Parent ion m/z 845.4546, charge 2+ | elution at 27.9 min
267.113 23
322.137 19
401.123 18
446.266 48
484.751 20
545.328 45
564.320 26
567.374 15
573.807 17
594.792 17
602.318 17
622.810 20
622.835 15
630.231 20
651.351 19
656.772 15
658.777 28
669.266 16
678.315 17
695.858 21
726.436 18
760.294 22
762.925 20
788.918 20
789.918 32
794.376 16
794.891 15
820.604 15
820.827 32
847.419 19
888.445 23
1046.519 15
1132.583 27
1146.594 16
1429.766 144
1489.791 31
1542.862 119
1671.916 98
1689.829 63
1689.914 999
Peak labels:
446.266,y4
545.328,y5
622.835,b13^2
651.351,b14^2
762.925,b16-H2O^2
788.918,y16^2
888.445,b9
1046.519,b11
1429.766,b15
1489.791,y15
1542.862,b16
1689.914,parent
Candidates, best first:
1) LSGGDHIHAGTVVGKLE: 0.99
Molecular formula: C73H120N22O24
Theoretical neutral mass: 1688.8846 Da
Error: +6.0 ppm
Explained intensity: 69%
Backbone bonds with an ion: 9 of 16
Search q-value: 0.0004
Source protein: Ribulose bisphosphate carboxylase large chain (rbcL, O03042)
Position in protein: 320-336
Protein's organism: Arabidopsis thaliana
Peptide ends: one end was not made by the enzyme
Order taken from the database: G3-A9, G10-T11

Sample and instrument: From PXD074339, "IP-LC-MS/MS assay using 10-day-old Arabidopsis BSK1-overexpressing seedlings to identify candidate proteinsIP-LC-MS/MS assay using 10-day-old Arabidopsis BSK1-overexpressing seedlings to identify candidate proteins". The sample derives from Arabidopsis thaliana. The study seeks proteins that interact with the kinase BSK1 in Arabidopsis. Experimental condition: material: seedlings; time: 10 days; extract: anti-GFP immunoprecipitation. Peptides were generated by digestion with trypsin. MS2 spectra: CID, acquired on timsTOF Pro.